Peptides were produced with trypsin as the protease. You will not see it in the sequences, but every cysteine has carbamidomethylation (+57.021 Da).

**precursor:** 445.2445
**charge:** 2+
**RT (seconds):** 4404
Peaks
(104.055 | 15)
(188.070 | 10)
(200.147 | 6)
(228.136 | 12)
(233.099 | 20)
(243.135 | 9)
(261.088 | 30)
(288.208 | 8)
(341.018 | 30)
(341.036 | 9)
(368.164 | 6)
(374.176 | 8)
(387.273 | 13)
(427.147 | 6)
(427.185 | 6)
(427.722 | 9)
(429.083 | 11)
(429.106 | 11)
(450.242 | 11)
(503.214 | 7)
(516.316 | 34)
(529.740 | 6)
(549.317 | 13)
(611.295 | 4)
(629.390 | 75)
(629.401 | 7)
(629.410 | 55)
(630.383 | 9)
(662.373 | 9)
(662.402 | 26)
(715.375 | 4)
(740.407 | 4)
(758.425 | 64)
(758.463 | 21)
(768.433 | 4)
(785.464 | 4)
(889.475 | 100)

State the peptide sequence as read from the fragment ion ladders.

With a charge of 2+, the precursor at m/z 445.2445 amounts to 888.474 Da as a neutral molecule.

y series, C-terminal end first, starting from the mass of water plus a proton (19.018):
y2 288.208: +269.190 = perhaps L/I + R (order unknown)
y3 387.273: +99.065 = V
y4 516.316: +129.043 = E
y5 629.401: +113.085 = L/I
Whole peptide (MH+) minus the last y ion: 260.08 = perhaps E + M (order unknown)

b ladder (N-terminus first), start = proton (1.007):
b2 261.088: +260.081 = perhaps E + M (order unknown)
b3 374.176: +113.088 = L/I
b4 503.214: +129.038 = E
b6 715.375: +212.161 = perhaps L/I + V (order unknown)
Whole peptide (MH+, less water) minus the last b ion: 156.10 = R

From b 715.375, y 288.208 and the neutral mass: 113.09 = L/I

What the steps support is <gap 260.081>LEVLR; they leave the rest open. Each L may be isoleucine.

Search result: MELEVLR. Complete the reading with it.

- ME: calculated 260.083, observed 260.081
Peptide mass: 888.474 Da (calculated).

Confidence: 95%
Identified fragments:
y(4): 516.316
b(2): 261.088
a(2): 233.099
imm(M): 104.055
y(3): 387.273
b(3): 374.176
y(2): 288.208
b(4): 503.214
y(5): 629.401
b(6): 715.375